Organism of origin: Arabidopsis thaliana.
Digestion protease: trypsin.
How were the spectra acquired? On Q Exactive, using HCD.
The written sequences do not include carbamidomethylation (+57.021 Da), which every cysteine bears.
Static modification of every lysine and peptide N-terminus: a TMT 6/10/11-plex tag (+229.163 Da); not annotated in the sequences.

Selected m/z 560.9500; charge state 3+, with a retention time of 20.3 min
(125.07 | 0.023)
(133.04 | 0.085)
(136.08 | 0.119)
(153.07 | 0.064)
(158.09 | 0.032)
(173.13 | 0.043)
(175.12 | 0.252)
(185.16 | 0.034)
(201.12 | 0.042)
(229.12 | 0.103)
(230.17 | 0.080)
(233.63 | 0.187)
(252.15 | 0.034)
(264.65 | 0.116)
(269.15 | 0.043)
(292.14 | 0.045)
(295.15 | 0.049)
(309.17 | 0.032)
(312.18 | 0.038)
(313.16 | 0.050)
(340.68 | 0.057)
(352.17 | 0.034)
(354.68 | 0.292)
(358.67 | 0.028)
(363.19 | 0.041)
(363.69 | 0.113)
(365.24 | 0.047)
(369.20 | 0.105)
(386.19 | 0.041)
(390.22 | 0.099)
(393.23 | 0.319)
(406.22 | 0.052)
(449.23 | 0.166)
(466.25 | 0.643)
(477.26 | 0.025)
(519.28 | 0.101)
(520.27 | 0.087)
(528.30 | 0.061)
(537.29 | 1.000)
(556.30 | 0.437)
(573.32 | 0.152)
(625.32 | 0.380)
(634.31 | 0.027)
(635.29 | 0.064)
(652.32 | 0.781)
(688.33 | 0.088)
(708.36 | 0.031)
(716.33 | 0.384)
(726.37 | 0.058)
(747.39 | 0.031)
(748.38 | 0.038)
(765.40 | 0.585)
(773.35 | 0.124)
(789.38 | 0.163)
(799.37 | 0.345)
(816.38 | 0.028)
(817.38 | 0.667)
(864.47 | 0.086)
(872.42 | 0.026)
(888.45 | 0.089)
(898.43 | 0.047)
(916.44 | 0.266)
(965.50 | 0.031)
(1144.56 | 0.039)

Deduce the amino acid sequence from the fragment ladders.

The precursor at m/z 560.9500 with charge 3+ has a neutral mass of 1679.828 Da.

Starting from water plus a proton (19.018), the y series reads from the C-terminus:
y1 175.12: +156.10 = R
y2 312.18: +137.06 = H
y3 369.20: +57.02 = G
y4 466.25: +97.05 = P
y5 537.29: +71.04 = A
y6 652.32: +115.03 = D
y7 765.40: +113.08 = L/I
y8 864.47: +99.07 = V
Step from the final y ion to the whole peptide (MH+): 816.37 = residues left unassigned

b ladder from the N-terminus, baseline proton = 1.007:
b1 393.23: +392.22 = Y with the terminal +229.16
b2 556.30: +163.07 = Y
b3 716.33: +160.03 = C(+57.02)
b4 817.38: +101.05 = T
b5 916.44: +99.06 = V
b7 1144.56: +228.12 = a gap that could be D + L/I, or E + V

Matched peptide: YYCTVIDAPGHR. Calculated mass: 1679.829 Da. Note that the steps do not separate L from I.

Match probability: 0.99
Marked peaks: 133.04: immonium C(cam); 136.08: immonium Y; 158.09: y(1)-NH3; 173.13: int. TV-CO; 175.12: y(1); 201.12: int. TV; 229.12: int. ID; 230.17: intact tag; 233.63: y(4)++; 269.15: y(5)++; 292.14: int. PGH; 295.15: y(2)-NH3; 312.18: y(2); 352.17: y(3)-NH3; 365.24: a(1); 369.20: y(3); 393.23: b(1); 449.23: y(4)-NH3; 466.25: y(4); 520.27: y(5)-NH3; 528.30: a(2); 537.29: y(5); 556.30: b(2); 634.31: y(6)-H2O; 635.29: y(6)-NH3; 652.32: y(6); 688.33: a(3); 716.33: b(3); 747.39: y(7)-H2O; 748.38: y(7)-NH3; 765.40: y(7); 789.38: a(4); 799.37: b(4)-H2O; 817.38: b(4); 864.47: y(8); 888.45: a(5); 898.43: b(5)-H2O; 916.44: b(5); 1144.56: b(7)